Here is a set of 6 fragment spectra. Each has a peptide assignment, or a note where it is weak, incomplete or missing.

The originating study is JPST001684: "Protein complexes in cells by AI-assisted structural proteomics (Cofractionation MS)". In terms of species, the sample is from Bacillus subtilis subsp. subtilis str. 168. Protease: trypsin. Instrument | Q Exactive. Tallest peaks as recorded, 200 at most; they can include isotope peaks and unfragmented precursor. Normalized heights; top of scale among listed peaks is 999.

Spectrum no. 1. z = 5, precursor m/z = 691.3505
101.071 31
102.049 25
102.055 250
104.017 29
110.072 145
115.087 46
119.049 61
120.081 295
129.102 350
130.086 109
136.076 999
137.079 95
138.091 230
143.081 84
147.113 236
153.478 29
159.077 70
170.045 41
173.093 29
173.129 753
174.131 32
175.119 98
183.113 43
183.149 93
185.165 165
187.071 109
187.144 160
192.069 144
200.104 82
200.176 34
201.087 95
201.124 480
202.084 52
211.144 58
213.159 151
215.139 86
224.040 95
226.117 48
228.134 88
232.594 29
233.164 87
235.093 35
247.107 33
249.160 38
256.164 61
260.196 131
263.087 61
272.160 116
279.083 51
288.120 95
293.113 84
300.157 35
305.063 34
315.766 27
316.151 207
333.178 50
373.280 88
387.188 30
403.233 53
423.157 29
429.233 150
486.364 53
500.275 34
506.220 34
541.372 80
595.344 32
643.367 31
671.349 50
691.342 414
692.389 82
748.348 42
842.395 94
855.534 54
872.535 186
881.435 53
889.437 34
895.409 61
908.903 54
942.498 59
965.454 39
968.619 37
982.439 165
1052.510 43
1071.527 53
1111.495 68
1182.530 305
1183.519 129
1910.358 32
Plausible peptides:
#1 NKLENAKTETIAHC[+71.0371]EFTTGEYEGTEVILLK [0.60]
Fragment ions: Imm-E at 102.055 | Imm-H at 110.072 | Imm-F at 120.081 | y1-H2O at 129.102 | y1-NH3 at 130.086 | Imm-Y at 136.076 | Imm-Y 13C at 137.079 | y1 at 147.113 | y3++ at 187.144 | b2-NH3 at 226.117 | y2 at 260.196 | int(TGE) at 288.120 | b5++ at 300.157 | y3 at 373.280 | int(GTEV) at 387.188 | y4 at 486.364 | y8 at 872.535

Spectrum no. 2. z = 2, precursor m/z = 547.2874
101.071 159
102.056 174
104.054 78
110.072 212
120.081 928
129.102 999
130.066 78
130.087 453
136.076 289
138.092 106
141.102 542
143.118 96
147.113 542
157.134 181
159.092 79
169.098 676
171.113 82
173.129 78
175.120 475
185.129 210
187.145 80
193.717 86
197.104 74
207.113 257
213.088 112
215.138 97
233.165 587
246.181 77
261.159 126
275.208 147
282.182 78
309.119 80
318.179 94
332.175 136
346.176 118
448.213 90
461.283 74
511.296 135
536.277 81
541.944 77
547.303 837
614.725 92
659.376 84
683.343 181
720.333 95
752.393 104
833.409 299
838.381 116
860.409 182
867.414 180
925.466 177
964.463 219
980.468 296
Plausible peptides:
#1 LFENEWKK [0.95]
Modifications: none
Order not shown by the fragments: E3-E5
Fragment ions: Imm-E at 102.056 | Imm-F at 120.081 | y1-H2O at 129.102 | y1-NH3 at 130.087 | y1 at 147.113 | Imm-W at 159.092 | a2 at 233.165 | b2 at 261.159 | y2 at 275.208 | y3 at 461.283 | y6 at 833.409 | y7 at 980.468

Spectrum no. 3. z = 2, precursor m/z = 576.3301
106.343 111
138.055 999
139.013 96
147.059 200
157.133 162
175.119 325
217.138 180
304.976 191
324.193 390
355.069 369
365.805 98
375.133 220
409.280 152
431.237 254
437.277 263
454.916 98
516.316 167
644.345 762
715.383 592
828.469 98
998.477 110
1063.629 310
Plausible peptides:
#1 [-17.0265]-QVLLAGGVAANR [0.90]
Modifications: cyclisation to pyroglutamate on the N-terminus
Order not shown by the fragments: Q1-L3, G6-V8, A9-N11
Fragment ions: y1 at 175.119 | b3 at 324.193 | a4 at 409.280 | y4 at 431.237 | b4 at 437.277 | y7 at 644.345 | y8 at 715.383 | y9 at 828.469

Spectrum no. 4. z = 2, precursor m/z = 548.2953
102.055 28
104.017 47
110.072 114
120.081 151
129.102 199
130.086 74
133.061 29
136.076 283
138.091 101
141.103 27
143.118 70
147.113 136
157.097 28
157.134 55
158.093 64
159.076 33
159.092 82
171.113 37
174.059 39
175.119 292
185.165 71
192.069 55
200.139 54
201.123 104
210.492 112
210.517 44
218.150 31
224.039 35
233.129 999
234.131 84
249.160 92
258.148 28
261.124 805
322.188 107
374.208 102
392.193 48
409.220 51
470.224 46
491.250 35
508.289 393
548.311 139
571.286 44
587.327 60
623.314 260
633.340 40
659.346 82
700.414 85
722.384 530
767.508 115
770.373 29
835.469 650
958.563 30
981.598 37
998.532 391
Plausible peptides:
#1 PYIVDVYAR [0.99]
Modifications: none
Order not shown by the fragments: Y7-A8
Fragment ions: Imm-Y at 136.076 | y1-NH3 at 158.093 | y1 at 175.119 | a2 at 233.129 | a2 13C at 234.131 | b2 at 261.124 | b3 at 374.208 | y3-NH3 at 392.193 | y3 at 409.220 | int(YIVD) at 491.250 | y4 at 508.289 | y5 at 623.314 | y6 at 722.384 | y7 at 835.469 | y8 at 998.532

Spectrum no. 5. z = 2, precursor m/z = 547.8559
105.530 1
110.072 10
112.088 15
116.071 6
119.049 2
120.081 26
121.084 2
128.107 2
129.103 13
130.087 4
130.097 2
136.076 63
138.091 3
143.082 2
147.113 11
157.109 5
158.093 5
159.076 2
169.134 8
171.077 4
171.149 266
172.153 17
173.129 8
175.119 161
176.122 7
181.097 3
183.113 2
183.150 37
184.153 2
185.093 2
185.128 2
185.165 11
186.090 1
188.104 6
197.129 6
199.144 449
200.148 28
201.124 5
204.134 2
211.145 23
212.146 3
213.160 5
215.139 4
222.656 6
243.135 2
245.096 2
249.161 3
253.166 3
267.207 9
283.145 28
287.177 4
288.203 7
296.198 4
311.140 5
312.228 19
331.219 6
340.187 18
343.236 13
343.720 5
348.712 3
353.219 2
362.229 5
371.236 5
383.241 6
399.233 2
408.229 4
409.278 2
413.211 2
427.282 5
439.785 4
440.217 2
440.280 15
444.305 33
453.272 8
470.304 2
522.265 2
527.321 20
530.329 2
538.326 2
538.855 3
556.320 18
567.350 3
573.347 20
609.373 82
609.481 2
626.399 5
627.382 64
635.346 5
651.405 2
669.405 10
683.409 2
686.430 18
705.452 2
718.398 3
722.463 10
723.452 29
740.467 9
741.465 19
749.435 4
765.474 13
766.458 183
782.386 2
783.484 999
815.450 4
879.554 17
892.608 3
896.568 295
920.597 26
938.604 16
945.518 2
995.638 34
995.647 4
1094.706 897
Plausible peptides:
#1 VVIPIELRR [0.99]
Modifications: none
Order not shown by the fragments: none
Fragment ions: Imm-R-NH3 at 112.088 | y1-H2O at 157.109 | y1-NH3 at 158.093 | a2 at 171.149 | a2 13C at 172.153 | y1 at 175.119 | y1 13C at 176.122 | int(IP-CO) at 183.150 | int(IP-CO) 13C at 184.153 | int(VI-CO) at 185.165 | b2 at 199.144 | b2 13C at 200.148 | int(IP) at 211.145 | int(IP) 13C at 212.146 | int(VI) at 213.160 | int(IE-CO) at 215.139 | int(IE) at 243.135 | y4++ at 287.177 | b3 at 312.228 | y2 at 331.219 | int(PIE) at 340.187 | y5++ at 343.720 | y6-H2O++ at 383.241 | int(ELR) at 399.233 | b4 at 409.278 | y3-NH3 at 427.282 | y7-H2O++ at 439.785 | y3 at 444.305 | int(IPIE) at 453.272 | precursor-H2O++ at 538.855 | y4-NH3 at 556.320 | y4 at 573.347 | int(PIELR) at 609.373 | b6 at 651.405 | y5-NH3 at 669.405 | y5 at 686.430 | y6-H2O at 765.474 | y6-NH3 at 766.458 | y6 at 783.484 | y7 at 896.568 | b8 at 920.597 | y8 at 995.638 | precursor at 1094.706

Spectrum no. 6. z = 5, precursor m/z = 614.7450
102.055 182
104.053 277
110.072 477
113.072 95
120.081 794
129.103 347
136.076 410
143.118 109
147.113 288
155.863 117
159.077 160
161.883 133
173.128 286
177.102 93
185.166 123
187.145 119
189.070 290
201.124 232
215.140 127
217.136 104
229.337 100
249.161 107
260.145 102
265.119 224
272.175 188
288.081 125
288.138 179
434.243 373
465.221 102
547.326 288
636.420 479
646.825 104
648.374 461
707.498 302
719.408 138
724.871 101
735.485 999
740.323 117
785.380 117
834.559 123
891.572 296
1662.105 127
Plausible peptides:
#1 IRVPLGVVGMIYEARPNVTVDAATLC[+71.0371]LK [0.90]
Fragment ions: Imm-E at 102.055 | Imm-M at 104.053 | y1-H2O at 129.103 | Imm-Y at 136.076 | y1 at 147.113 | int(VT-CO) at 173.128 | int(TL-CO) at 187.145 | int(GM) at 189.070 | int(VT) at 201.124 | int(TL) at 215.140 | int(LC[+71.0371]) at 288.138 | y3 at 434.243 | y4 at 547.326 | b6 at 636.420 | y5 at 648.374 | y6 at 719.408 | b7 at 735.485 | b8 at 834.559 | b9 at 891.572